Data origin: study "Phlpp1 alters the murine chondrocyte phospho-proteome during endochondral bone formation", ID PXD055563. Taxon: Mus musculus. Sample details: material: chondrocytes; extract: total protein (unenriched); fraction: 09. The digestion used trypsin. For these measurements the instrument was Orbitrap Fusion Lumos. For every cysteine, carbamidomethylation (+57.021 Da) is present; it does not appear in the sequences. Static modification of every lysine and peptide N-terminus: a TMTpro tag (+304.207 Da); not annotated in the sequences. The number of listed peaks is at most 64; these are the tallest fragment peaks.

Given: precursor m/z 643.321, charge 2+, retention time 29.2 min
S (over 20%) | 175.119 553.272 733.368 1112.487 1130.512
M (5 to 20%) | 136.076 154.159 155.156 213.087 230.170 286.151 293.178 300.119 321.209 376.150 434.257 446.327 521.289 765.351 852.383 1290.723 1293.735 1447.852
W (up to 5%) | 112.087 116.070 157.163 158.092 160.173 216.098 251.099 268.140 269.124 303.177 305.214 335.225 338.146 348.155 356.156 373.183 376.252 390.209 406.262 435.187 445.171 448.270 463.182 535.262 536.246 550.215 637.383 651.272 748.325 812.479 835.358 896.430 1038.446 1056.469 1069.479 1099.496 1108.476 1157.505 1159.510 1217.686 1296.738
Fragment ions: 175.119 -> y1; 303.177 -> y2; 390.209 -> y3; 553.272 -> y4; 765.351 -> y6; 852.383 -> y7; 434.257 -> b1; 521.289 -> b2; 733.368 -> b4; 896.430 -> b5; 158.092 -> y1-17; 286.151 -> y2-17; 373.183 -> y3-17; 535.262 -> y4-18; 536.246 -> y4-17; 651.272 -> y5-17; 748.325 -> y6-17; 835.358 -> y7-17; 406.262 -> a1; 213.087 -> internal PD; 216.098 -> internal SQ; 300.119 -> internal SPD; 376.150 -> internal PDY; 463.182 -> internal SPDY; 112.087 -> R-17 immonium; 136.076 -> Y immonium; 305.214 -> cleaved tag
Interpretation: ESPDYSQR
ID confidence: firm, 99%
Modified residues: only the fixed ones | Elemental formula: C48[13C]7H85N13[15N]2O20 | Intensity explained: 48% | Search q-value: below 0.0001 | Protein match: Cysteine sulfinic acid decarboxylase (Csad, Q9DBE0) | Organism: Mus musculus | Precursor neutral mass: 1284.627 Da